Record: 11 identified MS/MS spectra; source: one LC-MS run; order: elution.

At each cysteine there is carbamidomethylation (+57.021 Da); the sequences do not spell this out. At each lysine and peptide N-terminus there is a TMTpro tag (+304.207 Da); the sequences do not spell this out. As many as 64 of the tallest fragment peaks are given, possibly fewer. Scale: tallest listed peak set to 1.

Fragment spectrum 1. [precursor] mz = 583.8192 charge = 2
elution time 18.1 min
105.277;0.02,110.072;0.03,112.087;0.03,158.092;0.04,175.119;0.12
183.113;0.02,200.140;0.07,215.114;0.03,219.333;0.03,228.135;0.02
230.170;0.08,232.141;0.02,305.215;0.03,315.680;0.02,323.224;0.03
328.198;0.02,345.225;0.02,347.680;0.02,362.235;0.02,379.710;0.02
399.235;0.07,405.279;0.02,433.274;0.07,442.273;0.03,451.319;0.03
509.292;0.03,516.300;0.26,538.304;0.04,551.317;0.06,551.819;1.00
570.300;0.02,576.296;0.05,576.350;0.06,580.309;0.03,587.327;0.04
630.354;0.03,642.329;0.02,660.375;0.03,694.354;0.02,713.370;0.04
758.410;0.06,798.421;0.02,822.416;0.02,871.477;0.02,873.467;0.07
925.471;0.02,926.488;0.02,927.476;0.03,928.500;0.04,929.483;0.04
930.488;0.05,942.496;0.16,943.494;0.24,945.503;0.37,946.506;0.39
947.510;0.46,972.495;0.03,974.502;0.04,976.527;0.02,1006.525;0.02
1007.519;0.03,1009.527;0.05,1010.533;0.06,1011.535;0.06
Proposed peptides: {"GAM[+15.9949]NQLGR": 0.90}
Theoretical neutral mass: 1165.6198 Da
Mass error: +3.4 ppm
Intensity explained: 34%
Fragment matches: 112.087 -> Imm-R-17, 158.092 -> y1-17, 175.119 -> y1, 215.114 -> y2-17, 232.141 -> y2, 305.215 -> tag ion, 328.198 -> y3-17, 345.225 -> y3, 362.235 -> b1, 405.279 -> a2, 433.274 -> b2, 551.819 -> p-64^2, 570.300 -> y5-17, 580.309 -> b3, 587.327 -> y5, 630.354 -> b4-64, 694.354 -> b4, 758.410 -> b5-64, 822.416 -> b5, 974.502 -> b7-18

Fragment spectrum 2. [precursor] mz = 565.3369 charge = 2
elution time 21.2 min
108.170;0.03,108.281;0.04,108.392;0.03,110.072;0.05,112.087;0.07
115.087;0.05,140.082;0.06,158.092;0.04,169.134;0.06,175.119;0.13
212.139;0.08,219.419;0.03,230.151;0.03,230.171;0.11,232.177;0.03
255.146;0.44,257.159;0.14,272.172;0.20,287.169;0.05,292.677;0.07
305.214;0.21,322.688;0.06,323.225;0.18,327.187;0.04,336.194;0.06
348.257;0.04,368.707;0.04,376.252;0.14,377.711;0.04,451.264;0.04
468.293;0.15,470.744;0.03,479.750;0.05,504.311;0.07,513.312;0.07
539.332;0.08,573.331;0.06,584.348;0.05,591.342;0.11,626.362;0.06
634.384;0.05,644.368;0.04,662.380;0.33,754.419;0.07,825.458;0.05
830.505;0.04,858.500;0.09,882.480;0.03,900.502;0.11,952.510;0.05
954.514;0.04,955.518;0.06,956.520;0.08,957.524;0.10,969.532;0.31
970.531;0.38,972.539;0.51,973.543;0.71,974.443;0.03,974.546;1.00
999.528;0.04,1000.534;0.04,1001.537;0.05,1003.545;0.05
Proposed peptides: {"AQSAPVPR": 0.99}
Theoretical neutral mass: 1128.6576 Da
Mass error: +1.5 ppm
Intensity explained: 33%
Fragment matches: 112.087 -> Imm-R-17, 158.092 -> y1-17, 175.119 -> y1, 255.146 -> y2-17, 272.172 -> y2, 305.214 -> tag ion, 348.257 -> a1, 368.707 -> y7-18^2, 376.252 -> b1, 377.711 -> y7^2, 451.264 -> y4-17, 468.293 -> y4, 504.311 -> b2, 539.332 -> y5, 573.331 -> b3-18, 591.342 -> b3, 626.362 -> y6, 634.384 -> a4, 644.368 -> b4-18, 662.380 -> b4, 754.419 -> y7, 830.505 -> a6, 858.500 -> b6

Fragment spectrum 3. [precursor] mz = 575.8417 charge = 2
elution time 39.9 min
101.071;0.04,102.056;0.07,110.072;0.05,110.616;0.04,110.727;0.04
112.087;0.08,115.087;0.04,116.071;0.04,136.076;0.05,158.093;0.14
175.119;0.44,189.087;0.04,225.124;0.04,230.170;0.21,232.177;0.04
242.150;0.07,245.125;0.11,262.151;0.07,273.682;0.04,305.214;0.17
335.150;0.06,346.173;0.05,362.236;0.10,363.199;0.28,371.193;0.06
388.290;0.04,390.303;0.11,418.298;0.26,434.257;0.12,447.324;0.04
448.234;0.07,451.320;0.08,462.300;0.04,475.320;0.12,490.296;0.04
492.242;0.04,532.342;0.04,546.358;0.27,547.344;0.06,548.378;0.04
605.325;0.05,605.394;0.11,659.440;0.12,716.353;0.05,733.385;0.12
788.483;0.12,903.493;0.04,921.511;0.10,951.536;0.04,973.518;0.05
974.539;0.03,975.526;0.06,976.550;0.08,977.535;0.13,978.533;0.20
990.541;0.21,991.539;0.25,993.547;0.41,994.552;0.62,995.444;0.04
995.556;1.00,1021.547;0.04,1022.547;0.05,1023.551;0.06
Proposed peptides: {"IQLETSR": 0.99}
Theoretical neutral mass: 1149.6678 Da
Mass error: +0.9 ppm
Intensity explained: 34%
Fragment matches: 101.071 -> Imm-Q, 102.056 -> Imm-E, 112.087 -> Imm-R-17, 158.093 -> y1-17, 175.119 -> y1, 245.125 -> y2-17, 262.151 -> y2, 305.214 -> tag ion, 346.173 -> y3-17, 363.199 -> y3, 371.193 -> int. QLE, 390.303 -> a1, 418.298 -> b1, 492.242 -> y4, 546.358 -> b2, 605.325 -> y5, 659.440 -> b3, 716.353 -> y6-17, 733.385 -> y6, 788.483 -> b4

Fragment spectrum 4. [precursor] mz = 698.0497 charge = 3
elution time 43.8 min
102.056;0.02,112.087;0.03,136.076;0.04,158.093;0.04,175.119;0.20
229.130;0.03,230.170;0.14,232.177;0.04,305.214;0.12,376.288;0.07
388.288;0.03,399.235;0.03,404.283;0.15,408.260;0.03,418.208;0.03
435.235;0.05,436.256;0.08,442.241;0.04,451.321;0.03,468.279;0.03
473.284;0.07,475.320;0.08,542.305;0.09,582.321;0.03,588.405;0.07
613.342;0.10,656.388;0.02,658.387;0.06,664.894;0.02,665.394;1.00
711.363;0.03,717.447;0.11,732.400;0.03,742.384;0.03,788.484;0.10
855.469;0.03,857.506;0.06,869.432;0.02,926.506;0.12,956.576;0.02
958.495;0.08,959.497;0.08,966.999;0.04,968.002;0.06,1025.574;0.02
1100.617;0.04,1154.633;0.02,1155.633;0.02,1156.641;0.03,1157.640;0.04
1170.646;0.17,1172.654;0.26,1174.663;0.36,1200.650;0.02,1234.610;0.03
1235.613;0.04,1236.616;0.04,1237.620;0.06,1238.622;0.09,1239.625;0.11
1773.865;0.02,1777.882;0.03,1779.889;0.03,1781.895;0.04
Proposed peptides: {"YNEASLENKPYR": 0.90}
Theoretical neutral mass: 2091.1246 Da
Mass error: +1.3 ppm
Intensity explained: 12%
Fragment matches: 102.056 -> Imm-E, 112.087 -> Imm-R-17, 136.076 -> Imm-Y, 158.093 -> y1-17, 175.119 -> y1, 305.214 -> tag ion, 418.208 -> y3-17, 435.235 -> y3, 468.279 -> b1, 582.321 -> b2, 711.363 -> b3, 869.432 -> b5

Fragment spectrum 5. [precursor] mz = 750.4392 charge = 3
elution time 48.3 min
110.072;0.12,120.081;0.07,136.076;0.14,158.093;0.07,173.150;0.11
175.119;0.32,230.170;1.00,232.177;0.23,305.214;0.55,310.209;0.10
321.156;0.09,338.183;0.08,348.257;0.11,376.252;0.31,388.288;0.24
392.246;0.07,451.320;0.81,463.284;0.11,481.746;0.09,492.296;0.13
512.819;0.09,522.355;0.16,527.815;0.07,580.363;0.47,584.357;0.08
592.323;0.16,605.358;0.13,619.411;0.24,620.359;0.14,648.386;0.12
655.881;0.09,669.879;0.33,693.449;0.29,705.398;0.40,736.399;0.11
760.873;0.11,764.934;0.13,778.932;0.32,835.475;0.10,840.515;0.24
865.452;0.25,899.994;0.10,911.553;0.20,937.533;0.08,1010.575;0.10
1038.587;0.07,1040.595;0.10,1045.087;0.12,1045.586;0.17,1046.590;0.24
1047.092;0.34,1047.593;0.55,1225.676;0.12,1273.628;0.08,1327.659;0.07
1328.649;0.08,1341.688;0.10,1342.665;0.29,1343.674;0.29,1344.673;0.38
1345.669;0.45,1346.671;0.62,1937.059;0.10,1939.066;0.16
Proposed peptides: {"ASEKGQEAFIEK": 0.99}
Theoretical neutral mass: 2248.2885 Da
Mass error: +3.2 ppm
Intensity explained: 37%
Fragment matches: 120.081 -> Imm-F, 305.214 -> tag ion, 348.257 -> a1, 376.252 -> b1, 451.320 -> y1, 463.284 -> b2, 512.819 -> b4^2, 580.363 -> y2, 592.323 -> b3, 605.358 -> b6^2, 669.879 -> b7^2, 693.449 -> y3, 705.398 -> b8^2, 778.932 -> b9^2, 835.475 -> b10^2, 840.515 -> y4, 899.994 -> b11^2, 911.553 -> y5, 937.533 -> y11^2, 1040.595 -> y6, 1225.676 -> y8

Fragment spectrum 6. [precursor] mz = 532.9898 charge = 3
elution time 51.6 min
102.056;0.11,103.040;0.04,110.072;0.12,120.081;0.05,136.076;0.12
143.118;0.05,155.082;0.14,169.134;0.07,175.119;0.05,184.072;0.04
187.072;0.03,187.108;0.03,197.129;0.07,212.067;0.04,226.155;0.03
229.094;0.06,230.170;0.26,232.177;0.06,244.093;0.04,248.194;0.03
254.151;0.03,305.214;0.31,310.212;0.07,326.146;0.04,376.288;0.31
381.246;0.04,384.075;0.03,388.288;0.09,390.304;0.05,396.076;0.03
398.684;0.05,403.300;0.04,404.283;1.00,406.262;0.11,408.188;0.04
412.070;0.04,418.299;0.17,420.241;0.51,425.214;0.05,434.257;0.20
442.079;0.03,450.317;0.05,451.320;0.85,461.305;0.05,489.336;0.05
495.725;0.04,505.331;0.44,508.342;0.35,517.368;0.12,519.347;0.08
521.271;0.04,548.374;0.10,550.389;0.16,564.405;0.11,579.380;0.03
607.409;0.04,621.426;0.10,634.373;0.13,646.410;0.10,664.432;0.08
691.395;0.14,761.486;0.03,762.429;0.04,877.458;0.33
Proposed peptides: {"TLDGADVAVK": 0.99}
Theoretical neutral mass: 1595.9380 Da
Mass error: +6.0 ppm
Intensity explained: 28%
Fragment matches: 244.093 -> int. DGA, 305.214 -> tag ion, 406.262 -> b1, 451.320 -> y1, 519.347 -> b2, 550.389 -> y2, 621.426 -> y3, 634.373 -> b3, 691.395 -> b4, 762.429 -> b5, 877.458 -> b6

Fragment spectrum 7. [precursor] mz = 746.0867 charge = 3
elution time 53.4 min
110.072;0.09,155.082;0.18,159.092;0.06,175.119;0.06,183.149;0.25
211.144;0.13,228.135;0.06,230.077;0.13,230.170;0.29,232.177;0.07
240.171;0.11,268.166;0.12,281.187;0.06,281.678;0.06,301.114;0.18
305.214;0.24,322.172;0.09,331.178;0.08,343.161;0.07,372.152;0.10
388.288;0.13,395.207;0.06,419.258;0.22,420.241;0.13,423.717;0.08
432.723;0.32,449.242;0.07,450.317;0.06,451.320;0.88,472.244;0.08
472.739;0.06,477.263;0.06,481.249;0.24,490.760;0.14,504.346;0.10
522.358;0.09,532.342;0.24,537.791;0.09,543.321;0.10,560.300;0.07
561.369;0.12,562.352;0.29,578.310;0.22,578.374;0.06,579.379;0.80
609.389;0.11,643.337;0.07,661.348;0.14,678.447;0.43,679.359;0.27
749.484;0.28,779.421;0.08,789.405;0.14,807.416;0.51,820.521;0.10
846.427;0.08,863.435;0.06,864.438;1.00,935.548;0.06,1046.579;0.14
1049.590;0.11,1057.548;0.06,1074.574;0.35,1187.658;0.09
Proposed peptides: {"DGTTQGPLINDAAVQK": 0.99}
Theoretical neutral mass: 2235.2356 Da
Mass error: +1.2 ppm
Intensity explained: 71%
Fragment matches: 155.082 -> int. GP, 183.149 -> int. PL-28, 211.144 -> int. PL, 228.135 -> int. IN, 230.077 -> int. ND, 268.166 -> int. GPL, 281.678 -> y2-17^2, 301.114 -> int. NDA, 305.214 -> tag ion, 343.161 -> int. IND, 372.152 -> int. NDAA, 420.241 -> b1, 451.320 -> y1, 477.263 -> b2, 560.300 -> b3-18, 561.369 -> y2-18, 562.352 -> y2-17, 578.310 -> b3, 579.379 -> y2, 661.348 -> b4-18, 678.447 -> y3, 679.359 -> b4, 749.484 -> y4, 779.421 -> a5, 789.405 -> b5-18, 807.416 -> b5, 820.521 -> y5, 846.427 -> b6-18, 864.438 -> b6, 935.548 -> y6, 1046.579 -> a8, 1049.590 -> y7, 1057.548 -> b8-17, 1074.574 -> b8, 1187.658 -> b9

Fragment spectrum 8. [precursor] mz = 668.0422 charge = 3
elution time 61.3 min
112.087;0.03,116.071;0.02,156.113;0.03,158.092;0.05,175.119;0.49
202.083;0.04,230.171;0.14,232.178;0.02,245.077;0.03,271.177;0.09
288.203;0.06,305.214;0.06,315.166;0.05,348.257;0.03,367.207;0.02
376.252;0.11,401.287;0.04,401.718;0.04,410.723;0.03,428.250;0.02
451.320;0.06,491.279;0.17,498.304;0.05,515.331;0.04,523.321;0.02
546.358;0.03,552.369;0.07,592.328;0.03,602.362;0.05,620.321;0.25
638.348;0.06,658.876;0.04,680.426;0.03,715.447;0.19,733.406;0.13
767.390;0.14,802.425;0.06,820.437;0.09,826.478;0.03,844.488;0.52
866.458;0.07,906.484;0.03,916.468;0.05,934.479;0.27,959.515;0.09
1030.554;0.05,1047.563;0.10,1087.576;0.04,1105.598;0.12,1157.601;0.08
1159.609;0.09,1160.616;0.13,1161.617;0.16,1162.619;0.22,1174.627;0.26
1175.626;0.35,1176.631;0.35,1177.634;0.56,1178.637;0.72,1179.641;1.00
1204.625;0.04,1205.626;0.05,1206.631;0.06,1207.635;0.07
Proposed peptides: {"AFDEVNTQLQTK": 0.90}
Theoretical neutral mass: 2001.1028 Da
Mass error: +1.0 ppm
Intensity explained: 8%
Fragment matches: 305.214 -> tag ion, 348.257 -> a1, 376.252 -> b1, 451.320 -> y1, 523.321 -> b2, 552.369 -> y2, 638.348 -> b3, 680.426 -> y3, 767.390 -> b4, 866.458 -> b5
Further peaks fit a co-eluting peptide: ADEISNIIR (2+), giving 175.119 -> y1, 288.203 -> y2, 401.287 -> y3, 491.279 -> b2, 515.331 -> y4, 602.362 -> y5, 620.321 -> b3, 715.447 -> y6, 733.406 -> b4, 820.437 -> b5, 844.488 -> y7, 934.479 -> b6, 959.515 -> y8, 1047.563 -> b7

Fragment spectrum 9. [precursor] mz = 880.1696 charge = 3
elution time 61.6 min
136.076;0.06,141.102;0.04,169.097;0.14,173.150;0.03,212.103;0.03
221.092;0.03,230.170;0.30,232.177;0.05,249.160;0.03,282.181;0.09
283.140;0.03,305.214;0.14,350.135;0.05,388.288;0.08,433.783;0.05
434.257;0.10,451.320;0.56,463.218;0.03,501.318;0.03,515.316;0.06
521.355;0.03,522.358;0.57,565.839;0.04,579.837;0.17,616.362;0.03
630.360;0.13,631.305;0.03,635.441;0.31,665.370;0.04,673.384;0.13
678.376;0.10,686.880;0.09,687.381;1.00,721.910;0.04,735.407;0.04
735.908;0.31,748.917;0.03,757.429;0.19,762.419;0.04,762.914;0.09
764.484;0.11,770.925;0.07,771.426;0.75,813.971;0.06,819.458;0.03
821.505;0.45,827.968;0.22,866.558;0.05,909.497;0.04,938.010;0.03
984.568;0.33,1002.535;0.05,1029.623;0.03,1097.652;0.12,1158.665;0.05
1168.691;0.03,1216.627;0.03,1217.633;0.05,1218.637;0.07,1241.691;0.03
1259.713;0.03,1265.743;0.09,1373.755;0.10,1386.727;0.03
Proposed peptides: {"EKYETNPALYGELAK": 0.99}
Theoretical neutral mass: 2637.4836 Da
Mass error: +1.3 ppm
Intensity explained: 82%
Fragment matches: 136.076 -> Imm-Y, 141.102 -> int. PA-28, 169.097 -> int. PA, 212.103 -> int. NP, 221.092 -> int. YG, 282.181 -> int. PAL, 283.140 -> int. NPA, 305.214 -> tag ion, 350.135 -> int. YGE, 433.783 -> b2^2, 434.257 -> b1, 451.320 -> y1, 463.218 -> int. LYGE, 515.316 -> b3^2, 522.358 -> y2, 579.837 -> b4^2, 630.360 -> b5^2, 631.305 -> int. PALYGE, 635.441 -> y3, 678.376 -> b6-18^2, 687.381 -> b6^2, 735.908 -> b7^2, 762.419 -> b8-18^2, 762.914 -> b8-17^2, 764.484 -> y4, 771.426 -> b8^2, 819.458 -> b9-17^2, 821.505 -> y5, 827.968 -> b9^2, 866.558 -> b2, 909.497 -> b10^2, 938.010 -> b11^2, 984.568 -> y6, 1002.535 -> b12^2, 1029.623 -> b3, 1097.652 -> y7, 1158.665 -> b4, 1168.691 -> y8, 1241.691 -> b5-18, 1259.713 -> b5, 1265.743 -> y9, 1373.755 -> b6

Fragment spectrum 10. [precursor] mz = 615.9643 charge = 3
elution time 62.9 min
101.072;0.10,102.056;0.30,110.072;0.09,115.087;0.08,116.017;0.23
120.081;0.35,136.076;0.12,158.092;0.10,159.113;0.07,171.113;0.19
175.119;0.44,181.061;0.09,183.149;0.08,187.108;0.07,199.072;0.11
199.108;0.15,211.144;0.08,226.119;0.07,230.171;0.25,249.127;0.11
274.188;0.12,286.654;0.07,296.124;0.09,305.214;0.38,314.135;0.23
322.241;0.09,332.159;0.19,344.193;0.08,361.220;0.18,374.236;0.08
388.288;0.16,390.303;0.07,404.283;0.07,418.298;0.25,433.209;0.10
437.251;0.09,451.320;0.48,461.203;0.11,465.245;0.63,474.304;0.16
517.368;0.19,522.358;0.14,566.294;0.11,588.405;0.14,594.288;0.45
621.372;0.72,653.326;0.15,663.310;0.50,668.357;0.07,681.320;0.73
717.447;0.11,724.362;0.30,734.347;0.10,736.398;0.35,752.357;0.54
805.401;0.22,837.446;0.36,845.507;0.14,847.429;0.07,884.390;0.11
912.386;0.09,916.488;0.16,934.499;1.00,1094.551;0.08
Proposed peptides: {"CESACPTDFLSVR": 0.99}
Theoretical neutral mass: 1844.8722 Da
Mass error: -0.6 ppm
Intensity explained: 69%
Fragment matches: 102.056 -> Imm-E, 120.081 -> Imm-F, 158.092 -> y1-17, 159.113 -> int. SV-28, 171.113 -> int. PT-28, 175.119 -> y1, 187.108 -> int. SV, 199.108 -> int. PT, 274.188 -> y2, 296.124 -> int. PTD-18, 305.214 -> tag ion, 314.135 -> int. PTD, 344.193 -> y3-17, 361.220 -> y3, 437.251 -> a1, 461.203 -> int. PTDF, 465.245 -> b1, 474.304 -> y4, 566.294 -> a2, 594.288 -> b2, 621.372 -> y5, 653.326 -> a3, 663.310 -> b3-18, 681.320 -> b3, 724.362 -> a4, 734.347 -> b4-18, 736.398 -> y6, 752.357 -> b4, 837.446 -> y7, 884.390 -> a5, 912.386 -> b5, 916.488 -> y8-18, 934.499 -> y8

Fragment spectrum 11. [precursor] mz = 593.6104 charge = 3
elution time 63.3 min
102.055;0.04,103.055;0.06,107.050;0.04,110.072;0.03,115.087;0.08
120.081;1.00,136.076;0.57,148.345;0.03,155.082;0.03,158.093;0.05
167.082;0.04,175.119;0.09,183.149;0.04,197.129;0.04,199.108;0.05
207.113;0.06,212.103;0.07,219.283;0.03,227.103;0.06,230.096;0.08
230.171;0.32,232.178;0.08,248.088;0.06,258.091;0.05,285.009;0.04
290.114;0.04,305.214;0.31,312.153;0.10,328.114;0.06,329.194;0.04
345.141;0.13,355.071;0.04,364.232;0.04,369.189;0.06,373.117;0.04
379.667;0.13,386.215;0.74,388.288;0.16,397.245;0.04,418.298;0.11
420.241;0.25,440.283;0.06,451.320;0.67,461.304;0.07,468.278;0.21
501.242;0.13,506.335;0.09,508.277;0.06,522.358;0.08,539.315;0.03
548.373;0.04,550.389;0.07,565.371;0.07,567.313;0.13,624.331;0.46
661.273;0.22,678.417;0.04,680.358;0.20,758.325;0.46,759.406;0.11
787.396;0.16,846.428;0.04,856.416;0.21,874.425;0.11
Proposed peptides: {"DFGYSFPCDGPGR": 0.99}
Theoretical neutral mass: 1777.8055 Da
Mass error: +2.2 ppm
Intensity explained: 60%
Fragment matches: 120.081 -> Imm-F, 136.076 -> Imm-Y, 155.082 -> int. GP, 158.093 -> y1-17, 175.119 -> y1, 212.103 -> int. GPG, 230.096 -> int. PC-28, 258.091 -> int. PC, 305.214 -> tag ion, 329.194 -> y3, 369.189 -> y4-17, 373.117 -> int. PCD, 379.667 -> y7^2, 386.215 -> y4, 420.241 -> b1, 501.242 -> y5, 539.315 -> a2, 567.313 -> b2, 624.331 -> b3, 661.273 -> y6, 758.325 -> y7, 787.396 -> b4, 846.428 -> a5, 856.416 -> b5-18, 874.425 -> b5

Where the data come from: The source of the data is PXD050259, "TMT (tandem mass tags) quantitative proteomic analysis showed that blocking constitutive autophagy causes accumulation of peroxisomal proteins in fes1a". The sample was sourced from Arabidopsis thaliana. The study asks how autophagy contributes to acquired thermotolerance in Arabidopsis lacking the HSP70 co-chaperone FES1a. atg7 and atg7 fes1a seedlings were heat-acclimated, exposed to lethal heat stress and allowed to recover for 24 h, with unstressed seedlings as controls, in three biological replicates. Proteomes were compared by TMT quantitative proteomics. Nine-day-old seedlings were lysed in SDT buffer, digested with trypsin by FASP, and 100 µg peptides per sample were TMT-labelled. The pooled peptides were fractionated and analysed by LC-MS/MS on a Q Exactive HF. The enzyme used for digestion was trypsin. For these measurements the instrument was Q Exactive HF and fragmentation was done by HCD.